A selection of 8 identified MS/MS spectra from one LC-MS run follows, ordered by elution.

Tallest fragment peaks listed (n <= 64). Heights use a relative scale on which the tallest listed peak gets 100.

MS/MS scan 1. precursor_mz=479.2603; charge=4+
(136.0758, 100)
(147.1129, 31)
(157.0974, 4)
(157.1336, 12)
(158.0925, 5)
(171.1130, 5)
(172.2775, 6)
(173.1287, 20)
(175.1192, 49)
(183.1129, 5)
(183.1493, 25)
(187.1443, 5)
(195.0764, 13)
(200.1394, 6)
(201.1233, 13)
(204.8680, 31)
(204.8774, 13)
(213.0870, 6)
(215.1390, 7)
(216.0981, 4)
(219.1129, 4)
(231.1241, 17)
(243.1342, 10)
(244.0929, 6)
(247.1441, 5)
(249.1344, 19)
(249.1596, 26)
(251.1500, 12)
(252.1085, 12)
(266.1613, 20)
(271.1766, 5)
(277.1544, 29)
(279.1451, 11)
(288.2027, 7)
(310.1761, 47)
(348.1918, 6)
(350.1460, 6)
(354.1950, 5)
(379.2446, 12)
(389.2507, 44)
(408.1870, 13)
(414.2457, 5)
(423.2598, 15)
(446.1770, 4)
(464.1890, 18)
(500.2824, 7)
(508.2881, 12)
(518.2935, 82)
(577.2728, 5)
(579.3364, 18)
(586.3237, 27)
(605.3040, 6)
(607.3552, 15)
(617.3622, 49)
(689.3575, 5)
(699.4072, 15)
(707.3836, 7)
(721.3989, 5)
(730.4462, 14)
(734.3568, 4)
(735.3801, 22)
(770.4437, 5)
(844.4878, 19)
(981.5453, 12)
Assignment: KHLEVNPDHNIVETLR
Match confidence: almost certain
Could also be: none in contention
Matched intensity: 39% | Cleavages seen: 13 of 15 | Precursor neutral mass: 1913.012 Da | Residues whose order the peaks leave open: K1-H2, P7-D8
Matched peaks:
  158.09 y1-NH3
  175.12 y1
  249.13 b2-NH3
  266.16 b2
  271.18 y2-NH3
  288.20 y2
  350.15 int PDH
  379.24 b3
  389.25 y3
  464.19 int NPDH
  500.28 y4-H2O
  508.29 b4
  518.29 y4
  577.27 int PDHNI
  607.36 b5
  617.36 y5
  721.40 b6
  730.45 y6
  844.49 y7
  981.55 y8

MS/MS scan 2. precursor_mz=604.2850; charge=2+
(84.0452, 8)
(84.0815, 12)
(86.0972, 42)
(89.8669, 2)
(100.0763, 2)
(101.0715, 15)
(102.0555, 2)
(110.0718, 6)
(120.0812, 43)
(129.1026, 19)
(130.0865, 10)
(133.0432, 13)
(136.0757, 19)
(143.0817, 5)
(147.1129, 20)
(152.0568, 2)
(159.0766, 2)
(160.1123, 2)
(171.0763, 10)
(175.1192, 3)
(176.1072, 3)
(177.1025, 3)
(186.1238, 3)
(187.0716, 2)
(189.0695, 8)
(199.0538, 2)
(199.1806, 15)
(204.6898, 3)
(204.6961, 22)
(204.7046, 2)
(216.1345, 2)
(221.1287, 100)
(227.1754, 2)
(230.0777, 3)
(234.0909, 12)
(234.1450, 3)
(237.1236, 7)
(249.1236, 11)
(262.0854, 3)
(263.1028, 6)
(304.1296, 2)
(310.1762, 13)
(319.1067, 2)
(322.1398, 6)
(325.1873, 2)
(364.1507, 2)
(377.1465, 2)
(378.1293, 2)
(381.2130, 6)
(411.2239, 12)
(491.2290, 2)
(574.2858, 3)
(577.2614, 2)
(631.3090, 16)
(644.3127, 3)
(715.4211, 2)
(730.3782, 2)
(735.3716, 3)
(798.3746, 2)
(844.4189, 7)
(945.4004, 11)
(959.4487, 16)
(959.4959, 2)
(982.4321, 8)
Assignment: TFDNVGYTYK
Match confidence: almost certain
Could also be: none in contention
Matched intensity: 56% | Cleavages seen: 8 of 9 | Precursor neutral mass: 1206.555 Da | Residues whose order the peaks leave open: T1-F2
Matched peaks:
  84.08 K-NH3 immonium
  120.08 F immonium
  129.10 y1-H2O
  130.09 y1-NH3
  136.08 Y immonium
  147.11 y1
  221.13 a2
  230.08 int DN
  249.12 b2
  263.10 int FD
  304.13 int GYT-H2O
  310.18 y2
  322.14 int GYT
  364.15 b3
  377.15 int FDN
  411.22 y3
  574.29 y4
  577.26 b5
  631.31 y5
  730.38 y6
  844.42 y7
  959.45 y8

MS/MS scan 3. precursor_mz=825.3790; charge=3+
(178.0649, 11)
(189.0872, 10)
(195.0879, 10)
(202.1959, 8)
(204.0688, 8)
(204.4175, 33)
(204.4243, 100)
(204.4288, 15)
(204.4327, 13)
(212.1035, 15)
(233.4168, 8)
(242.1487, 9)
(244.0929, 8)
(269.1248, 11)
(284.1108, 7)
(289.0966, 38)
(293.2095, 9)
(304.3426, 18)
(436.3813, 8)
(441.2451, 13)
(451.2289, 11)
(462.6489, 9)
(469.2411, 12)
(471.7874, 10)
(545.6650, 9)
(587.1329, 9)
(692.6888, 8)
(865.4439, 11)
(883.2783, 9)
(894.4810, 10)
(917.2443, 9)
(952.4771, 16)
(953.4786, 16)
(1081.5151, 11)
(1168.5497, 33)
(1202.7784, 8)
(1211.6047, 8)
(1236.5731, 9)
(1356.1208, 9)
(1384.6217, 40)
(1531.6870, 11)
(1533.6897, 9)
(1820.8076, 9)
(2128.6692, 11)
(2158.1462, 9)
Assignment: GPNSLSVC[Carbamidomethyl]QFSESESTC[Carbamidomethyl]ESLKK
Match confidence: highly likely
Could also be: none in contention
Matched intensity: 28% | Cleavages seen: 8 of 21 | Precursor neutral mass: 2473.115 Da | Residues whose order the peaks leave open: G1-N3, S4-L5, S6-Q9, S11-E12, T16-K22
Matched peaks:
  269.12 b3
  441.25 a5
  451.23 b5-H2O
  469.24 b5
  865.44 y7
  952.48 y8
  953.48 y8 M+1
  1081.52 y9
  1168.55 y10
  1384.62 y12
  1531.69 y13

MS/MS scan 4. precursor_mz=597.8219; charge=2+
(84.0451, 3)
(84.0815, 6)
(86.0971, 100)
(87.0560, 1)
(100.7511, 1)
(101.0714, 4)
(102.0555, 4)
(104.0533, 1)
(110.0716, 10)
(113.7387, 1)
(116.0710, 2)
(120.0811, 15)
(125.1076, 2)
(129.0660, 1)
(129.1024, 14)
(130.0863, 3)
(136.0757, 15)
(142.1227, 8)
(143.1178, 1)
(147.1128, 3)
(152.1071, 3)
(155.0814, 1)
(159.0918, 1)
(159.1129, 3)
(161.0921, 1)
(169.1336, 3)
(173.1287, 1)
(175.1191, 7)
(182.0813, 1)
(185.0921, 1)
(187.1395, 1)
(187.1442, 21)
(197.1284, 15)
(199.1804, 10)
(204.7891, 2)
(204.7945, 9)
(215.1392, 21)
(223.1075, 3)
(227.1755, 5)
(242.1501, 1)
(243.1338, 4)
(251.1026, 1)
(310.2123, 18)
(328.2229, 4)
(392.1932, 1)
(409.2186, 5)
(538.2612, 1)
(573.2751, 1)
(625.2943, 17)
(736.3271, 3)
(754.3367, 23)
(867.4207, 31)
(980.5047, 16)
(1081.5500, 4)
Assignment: LTILESEFSR
Match confidence: almost certain
Could also be: none in contention
Matched intensity: 76% | Cleavages seen: 8 of 9 | Precursor neutral mass: 1193.629 Da | Residues whose order the peaks leave open: F8-S9
Matched peaks:
  84.05 E-H2O immonium
  86.10 L/I immonium
  102.06 E immonium
  120.08 F immonium
  175.12 y1
  187.14 a2
  197.13 b2-H2O
  199.18 int IL-CO
  215.14 b2
  227.18 int IL
  243.13 int LE
  310.21 b3-H2O
  328.22 b3
  392.19 y3-NH3
  409.22 y3
  538.26 y4
  625.29 y5
  736.33 y6-H2O
  754.34 y6
  867.42 y7
  980.50 y8
  1081.55 y9

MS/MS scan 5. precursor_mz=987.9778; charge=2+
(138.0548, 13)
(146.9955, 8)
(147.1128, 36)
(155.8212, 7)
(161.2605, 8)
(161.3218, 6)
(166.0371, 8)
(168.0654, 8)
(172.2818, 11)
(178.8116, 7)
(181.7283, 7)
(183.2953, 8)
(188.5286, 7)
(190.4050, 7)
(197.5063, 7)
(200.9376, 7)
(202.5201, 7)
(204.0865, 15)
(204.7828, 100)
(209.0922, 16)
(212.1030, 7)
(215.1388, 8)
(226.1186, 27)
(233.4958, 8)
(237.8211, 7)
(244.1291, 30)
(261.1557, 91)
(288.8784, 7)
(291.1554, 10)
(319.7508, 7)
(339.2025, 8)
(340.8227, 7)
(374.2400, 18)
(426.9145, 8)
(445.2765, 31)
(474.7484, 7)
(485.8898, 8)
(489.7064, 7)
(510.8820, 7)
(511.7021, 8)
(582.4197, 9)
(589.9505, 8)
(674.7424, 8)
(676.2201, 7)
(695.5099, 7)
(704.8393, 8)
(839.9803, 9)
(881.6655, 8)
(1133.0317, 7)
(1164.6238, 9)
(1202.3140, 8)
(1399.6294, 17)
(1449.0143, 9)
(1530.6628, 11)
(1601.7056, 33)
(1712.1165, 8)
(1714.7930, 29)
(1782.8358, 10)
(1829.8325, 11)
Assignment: ELEDAVDRAEAAEMALNK
Match confidence: highly likely
Could also be: none in contention
Matched intensity: 37% | Cleavages seen: 5 of 17 | Precursor neutral mass: 1973.941 Da | Residues whose order the peaks leave open: E1-E13
Matched peaks:
  147.11 y1
  215.14 a2
  244.13 y2-NH3
  261.16 y2
  374.24 y3
  445.28 y4
  1399.63 b13
  1530.66 b14
  1601.71 b15
  1714.79 b16

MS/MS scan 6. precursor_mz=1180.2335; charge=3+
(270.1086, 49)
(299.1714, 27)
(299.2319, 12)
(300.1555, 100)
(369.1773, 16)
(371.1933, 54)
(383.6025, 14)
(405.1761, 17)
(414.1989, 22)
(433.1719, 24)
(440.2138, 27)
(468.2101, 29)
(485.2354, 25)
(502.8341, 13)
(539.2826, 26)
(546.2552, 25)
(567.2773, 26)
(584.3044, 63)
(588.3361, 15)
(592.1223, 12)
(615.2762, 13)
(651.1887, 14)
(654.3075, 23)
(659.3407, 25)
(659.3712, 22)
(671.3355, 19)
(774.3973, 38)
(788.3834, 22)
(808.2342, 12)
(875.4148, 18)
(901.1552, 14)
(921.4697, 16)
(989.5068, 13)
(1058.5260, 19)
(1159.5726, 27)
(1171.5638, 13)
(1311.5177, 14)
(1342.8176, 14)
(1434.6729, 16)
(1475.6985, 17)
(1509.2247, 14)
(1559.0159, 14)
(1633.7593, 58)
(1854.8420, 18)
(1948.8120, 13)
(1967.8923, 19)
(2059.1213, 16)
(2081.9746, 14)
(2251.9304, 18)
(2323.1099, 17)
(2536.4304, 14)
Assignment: ADLANVSPGDYILEINGYSAANMTHFDAQDVVK
Match confidence: highly likely
Could also be: none in contention
Matched intensity: 65% | Cleavages seen: 15 of 32 | Precursor neutral mass: 3537.679 Da | Residues whose order the peaks leave open: A1-L3, P8-I12, L13-I15, N16-Y18, S19-A20, A21-M23, Q29-K33
Matched peaks:
  270.11 int PGD
  299.17 int LAN
  300.16 b3
  371.19 b4
  414.20 int DLAN
  433.17 int PGDY
  468.21 b5-NH3
  485.24 b5
  546.26 int PGDYI
  567.28 b6-NH3
  584.30 b6
  588.34 y5
  654.31 b7-NH3
  659.34 int PGDYIL
  659.37 y6
  671.34 b7
  774.40 y7
  921.47 y8
  1058.53 y9
  1159.57 y10
  1434.67 y26²⁺
  1475.70 y13
  1633.76 y15
  1967.89 y18
  2323.11 y21

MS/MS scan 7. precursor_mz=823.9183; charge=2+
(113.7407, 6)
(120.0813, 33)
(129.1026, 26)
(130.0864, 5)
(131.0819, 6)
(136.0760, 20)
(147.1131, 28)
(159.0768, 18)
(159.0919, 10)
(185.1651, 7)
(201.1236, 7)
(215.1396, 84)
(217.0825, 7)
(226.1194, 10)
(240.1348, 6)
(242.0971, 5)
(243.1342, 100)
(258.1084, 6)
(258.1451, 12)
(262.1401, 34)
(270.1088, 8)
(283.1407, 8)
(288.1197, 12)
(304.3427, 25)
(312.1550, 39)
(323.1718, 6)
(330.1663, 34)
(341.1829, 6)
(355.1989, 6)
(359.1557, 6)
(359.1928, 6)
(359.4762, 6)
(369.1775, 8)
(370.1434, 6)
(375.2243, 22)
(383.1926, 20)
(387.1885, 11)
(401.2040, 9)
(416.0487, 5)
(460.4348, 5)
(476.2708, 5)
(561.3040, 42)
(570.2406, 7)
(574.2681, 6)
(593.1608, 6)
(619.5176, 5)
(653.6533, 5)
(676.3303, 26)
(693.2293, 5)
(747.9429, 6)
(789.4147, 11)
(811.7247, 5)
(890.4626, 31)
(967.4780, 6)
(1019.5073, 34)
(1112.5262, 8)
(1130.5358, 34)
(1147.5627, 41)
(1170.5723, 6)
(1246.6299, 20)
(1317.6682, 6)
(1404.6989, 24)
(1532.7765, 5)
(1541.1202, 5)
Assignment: IESAVQETLDWLDK
Match confidence: almost certain
Could also be: none in contention
Matched intensity: 75% | Cleavages seen: 12 of 13 | Precursor neutral mass: 1645.822 Da | Residues whose order the peaks leave open: I1-E2
Matched peaks:
  129.10 y1-H2O
  130.09 y1-NH3
  131.08 int SA-CO
  147.11 y1
  159.08 int SA
  159.09 W immonium
  215.14 a2
  217.08 int ES
  240.13 int SAV-H2O
  243.13 b2
  258.11 int QE
  258.15 int SAV
  262.14 y2
  270.11 int ESA-H2O
  288.12 int ESA
  312.16 b3-H2O
  330.17 b3
  359.16 int QET
  375.22 y3
  383.19 b4-H2O
  387.19 int ESAV
  401.20 b4
  561.30 y4
  676.33 y5
  789.41 y6
  890.46 y7
  1019.51 y8
  1130.54 y9-NH3
  1147.56 y9
  1246.63 y10
  1317.67 y11
  1404.70 y12

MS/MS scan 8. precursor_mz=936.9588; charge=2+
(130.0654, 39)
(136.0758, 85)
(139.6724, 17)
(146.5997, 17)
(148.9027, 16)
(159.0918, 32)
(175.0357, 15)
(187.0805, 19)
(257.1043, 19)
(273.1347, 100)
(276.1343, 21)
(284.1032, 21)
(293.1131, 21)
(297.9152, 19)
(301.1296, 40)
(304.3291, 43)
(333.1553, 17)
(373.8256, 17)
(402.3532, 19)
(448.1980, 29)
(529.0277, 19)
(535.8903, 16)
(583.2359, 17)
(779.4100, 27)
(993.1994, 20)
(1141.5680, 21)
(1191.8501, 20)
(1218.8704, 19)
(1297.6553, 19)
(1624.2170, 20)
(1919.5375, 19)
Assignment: NWFQGVTFNPM[Oxidation]QLFK
Match confidence: highly likely
Could also be: none in contention
Matched intensity: 37% | Cleavages seen: 5 of 14 | Precursor neutral mass: 1871.903 Da | Residues whose order the peaks leave open: N1-W2, G5-V6, T7-N9, P10-K15
Matched peaks:
  159.09 W immonium
  273.13 a2
  284.10 b2-NH3
  301.13 b2
  333.16 int FQG
  448.20 b3
  779.41 y6
  1141.57 y9
  1297.66 y11

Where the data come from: Enzyme used for proteolysis: trypsin. Run on Q Exactive.